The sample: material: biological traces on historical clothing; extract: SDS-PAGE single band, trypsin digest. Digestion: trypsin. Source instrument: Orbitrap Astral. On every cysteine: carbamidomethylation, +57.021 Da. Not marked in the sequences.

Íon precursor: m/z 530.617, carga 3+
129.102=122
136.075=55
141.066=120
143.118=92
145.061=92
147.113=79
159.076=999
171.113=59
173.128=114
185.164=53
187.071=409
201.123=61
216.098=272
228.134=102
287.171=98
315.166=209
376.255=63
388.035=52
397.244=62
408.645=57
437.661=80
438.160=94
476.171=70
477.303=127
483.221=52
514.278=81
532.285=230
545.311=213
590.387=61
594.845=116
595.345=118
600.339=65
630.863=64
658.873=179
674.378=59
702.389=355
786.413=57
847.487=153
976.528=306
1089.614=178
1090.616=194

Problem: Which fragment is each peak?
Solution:
129.102 → y1-H2O
143.118 → int(AV-CO)
145.061 → int(SG)
147.113 → y1
159.076 → a2
171.113 → int(AV)
187.071 → b2
216.098 → int(ASG)
228.134 → int(GAV)
315.166 → int(SGAV)
376.255 → y3
477.303 → y4
483.221 → b6-H2O
545.311 → y9^2+
590.387 → y5
594.845 → y10^2+
595.345 → y10^2+ isotope
658.873 → y12^2+
702.389 → y13^2+
847.487 → y7
976.528 → y8
1089.614 → y9
1090.616 → y9 isotope

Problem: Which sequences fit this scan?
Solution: DASGAVIEEQITTKK
Reliability: 0.99
Next best: none

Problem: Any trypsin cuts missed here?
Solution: n = 1; after K14.

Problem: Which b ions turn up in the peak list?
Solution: b2.

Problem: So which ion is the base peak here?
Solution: It is a2 at m/z 159.076: the first 2 residues (DA), charge 1+, minus CO.

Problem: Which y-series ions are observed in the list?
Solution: y1, y3, y4, y5, y7, y8, y9, y10, y12 and y13.